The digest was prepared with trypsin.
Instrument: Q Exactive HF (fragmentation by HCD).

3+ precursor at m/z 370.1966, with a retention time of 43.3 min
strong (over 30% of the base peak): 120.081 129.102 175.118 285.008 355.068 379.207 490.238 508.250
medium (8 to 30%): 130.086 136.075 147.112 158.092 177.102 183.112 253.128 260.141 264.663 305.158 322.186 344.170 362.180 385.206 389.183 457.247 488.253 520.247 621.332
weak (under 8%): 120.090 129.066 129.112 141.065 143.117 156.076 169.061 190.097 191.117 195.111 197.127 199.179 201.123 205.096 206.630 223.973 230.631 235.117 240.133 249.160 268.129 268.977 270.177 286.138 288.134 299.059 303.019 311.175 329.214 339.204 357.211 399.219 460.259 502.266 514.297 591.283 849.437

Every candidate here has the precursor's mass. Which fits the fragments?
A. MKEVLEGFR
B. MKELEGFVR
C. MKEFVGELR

The answer is A. b and y ions that find a matching peak: 9 for A, 5 for B and 4 for C.

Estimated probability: 98%
Fragment ions:
y1 175.12
y2 322.19
y3 379.21
y4 508.25
y5 621.33
y7 849.44
b2 260.14
b3 389.18
b4 488.25
y1-NH3 158.09
y2-NH3 305.16
y3-NH3 362.18
y4-H2O 490.24
a4 460.26
int(GF-CO) 177.10
int(GF) 205.10
int(KEV-H2O) 339.20
int(KEV) 357.21
int(VLEG) 399.22
imm F 120.08
imm R 129.11